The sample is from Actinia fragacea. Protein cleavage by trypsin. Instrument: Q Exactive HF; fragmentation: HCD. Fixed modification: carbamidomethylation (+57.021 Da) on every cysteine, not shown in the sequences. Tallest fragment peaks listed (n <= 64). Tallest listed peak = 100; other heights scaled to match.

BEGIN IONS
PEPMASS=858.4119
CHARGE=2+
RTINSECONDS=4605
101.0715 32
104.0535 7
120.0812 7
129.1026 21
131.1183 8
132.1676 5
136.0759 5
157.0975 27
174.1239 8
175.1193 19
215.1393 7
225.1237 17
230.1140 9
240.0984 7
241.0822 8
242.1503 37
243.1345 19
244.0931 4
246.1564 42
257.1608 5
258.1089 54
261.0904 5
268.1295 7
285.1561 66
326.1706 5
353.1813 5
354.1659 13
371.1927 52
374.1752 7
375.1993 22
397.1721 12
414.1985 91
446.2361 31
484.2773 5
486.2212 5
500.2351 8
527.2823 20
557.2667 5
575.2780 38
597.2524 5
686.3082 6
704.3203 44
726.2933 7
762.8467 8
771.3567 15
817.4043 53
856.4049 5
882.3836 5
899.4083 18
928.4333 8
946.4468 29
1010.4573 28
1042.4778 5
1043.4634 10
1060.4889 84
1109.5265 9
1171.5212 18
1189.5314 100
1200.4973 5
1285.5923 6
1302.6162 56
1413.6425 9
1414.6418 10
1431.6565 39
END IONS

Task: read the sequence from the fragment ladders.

In neutral form, the 2+ precursor at m/z 858.4119 has a mass of 1714.809 Da.

y ions, from the C-terminus, starting at water plus a proton (19.018):
y1 175.1193: +156.1015 = R
y2 246.1564: +71.0371 = A
y3 375.1993: +129.0429 = E
y4 446.2361: +71.0368 = A
y5 575.2780: +129.0419 = E
y6 704.3203: +129.0423 = E
y7 817.4043: +113.0840 = L/I
y8 946.4468: +129.0425 = E
y9 1060.4889: +114.0421 = N
y10 1189.5314: +129.0425 = E
y11 1302.6162: +113.0848 = L/I
y12 1431.6565: +129.0403 = E
Beyond the last y ion, up to the whole peptide (MH+): 284.16 = a gap consistent with Q + R

The b ions, taken from the N-terminus, build up from a proton (1.007):
b? 157.0975: +156.0902 = a gap consistent with R, or G + V
b? 285.1561: +128.0586 = Q
b? 414.1985: +129.0424 = E
b? 527.2823: +113.0838 = L/I
b? 899.4083: +372.1260 = a gap, left open

Combined: [gap 156.0902]QELENELEEAEAR. These steps give only the mass of each gap. Read L as L or I.

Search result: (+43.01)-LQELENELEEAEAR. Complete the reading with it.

(+43.01)-L accounts for the 156.0902 gap (calc. 156.090).
The peptide's calculated mass is 1714.801 Da.

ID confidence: very likely, 85%
What each peak is:
m/z 1189.5314: y10
m/z 414.1985: b3
m/z 1060.4889: y9
m/z 285.1561: b2
m/z 1302.6162: y11
m/z 258.1089: QE internal
m/z 817.4043: y7
m/z 371.1927: QEL internal
m/z 704.3203: y6
m/z 246.1564: y2
m/z 1431.6565: y12
m/z 575.2780: y5
m/z 101.0715: Q immonium
m/z 446.2361: y4
m/z 946.4468: y8
m/z 157.0975: b1
m/z 375.1993: y3
m/z 129.1026: a1
m/z 527.2823: b4
m/z 243.1345: EL internal
m/z 175.1193: y1
m/z 1171.5212: y10-H2O
m/z 899.4083: b7
m/z 225.1237: EL-H2O internal
m/z 771.3567: y13-H2O 2+
m/z 397.1721: b3-NH3
m/z 1043.4634: y9-NH3
m/z 1414.6418: y12-NH3
m/z 1413.6425: y12-H2O
m/z 230.1140: QE-CO internal
m/z 928.4333: y8-H2O
m/z 500.2351: QELE internal
m/z 240.0984: QE-H2O internal
m/z 268.1295: b2-NH3
m/z 215.1393: EL-CO internal
m/z 686.3082: y6-H2O
m/z 1285.5923: y11-NH3
m/z 882.3836: b7-NH3
m/z 257.1608: a2
m/z 353.1813: QEL-H2O internal
m/z 486.2212: ELEN internal
m/z 1042.4778: y9-H2O
m/z 557.2667: y5-H2O
m/z 244.0931: EN internal